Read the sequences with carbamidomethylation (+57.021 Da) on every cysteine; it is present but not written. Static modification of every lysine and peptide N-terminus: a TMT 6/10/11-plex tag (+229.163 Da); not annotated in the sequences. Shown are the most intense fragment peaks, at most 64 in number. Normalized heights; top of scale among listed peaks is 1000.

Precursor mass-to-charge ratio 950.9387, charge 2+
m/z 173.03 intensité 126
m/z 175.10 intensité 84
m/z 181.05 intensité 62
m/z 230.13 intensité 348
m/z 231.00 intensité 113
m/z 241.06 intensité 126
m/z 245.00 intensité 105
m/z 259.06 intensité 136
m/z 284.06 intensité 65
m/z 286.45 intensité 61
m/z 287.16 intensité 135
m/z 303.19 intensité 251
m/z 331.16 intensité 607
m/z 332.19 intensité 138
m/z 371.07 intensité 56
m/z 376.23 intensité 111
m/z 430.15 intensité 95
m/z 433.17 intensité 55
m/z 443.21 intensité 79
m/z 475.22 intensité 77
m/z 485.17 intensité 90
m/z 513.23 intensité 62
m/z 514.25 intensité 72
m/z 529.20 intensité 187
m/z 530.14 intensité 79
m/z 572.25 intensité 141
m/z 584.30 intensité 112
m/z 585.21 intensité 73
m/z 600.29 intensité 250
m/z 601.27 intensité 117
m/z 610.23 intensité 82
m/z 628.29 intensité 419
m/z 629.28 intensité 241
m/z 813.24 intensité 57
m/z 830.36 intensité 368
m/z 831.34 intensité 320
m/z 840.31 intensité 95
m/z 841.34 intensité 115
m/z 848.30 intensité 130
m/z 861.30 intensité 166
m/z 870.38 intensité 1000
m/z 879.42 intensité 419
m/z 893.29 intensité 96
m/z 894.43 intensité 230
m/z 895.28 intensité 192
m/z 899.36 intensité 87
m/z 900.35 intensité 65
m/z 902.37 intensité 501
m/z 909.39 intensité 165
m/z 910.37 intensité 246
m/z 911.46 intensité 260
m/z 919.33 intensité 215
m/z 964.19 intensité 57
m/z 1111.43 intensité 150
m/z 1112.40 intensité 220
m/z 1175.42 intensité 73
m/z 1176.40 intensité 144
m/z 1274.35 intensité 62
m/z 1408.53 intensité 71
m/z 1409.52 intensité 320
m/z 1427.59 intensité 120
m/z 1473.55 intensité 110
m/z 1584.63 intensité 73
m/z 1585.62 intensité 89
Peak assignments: y1 175.10 | y4 430.15 | y8 894.43 | y10 1176.40 | y13 1473.55 | b1 331.16 | b3 529.20 | b4 628.29 | b6 840.31 | y2-NH3 259.06 | y11-H3PO4 1175.42 | b4-H2O 610.23 | b7-H3PO4 909.39 | a1 303.19 | a4 600.29 | precursor-H3PO4^2 902.37 | b3 iso1 530.14
First choice: TPTVPDS(ph)PGYM(ox)GPTR (99%)
Matched intensity: 32% | Organism: Homo sapiens

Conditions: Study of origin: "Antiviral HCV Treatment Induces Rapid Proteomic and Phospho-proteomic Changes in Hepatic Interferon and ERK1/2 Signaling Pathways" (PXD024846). Species of origin: Homo sapiens. Sample conditions: material: liver biopsy; clinical group: chronic hepatitis C virus infection; treatment: before and after direct-acting antiviral therapy mixed in TMT plex. The instrument was Orbitrap Fusion. Low-resolution MS/MS; allow 0.5 m/z on fragment masses.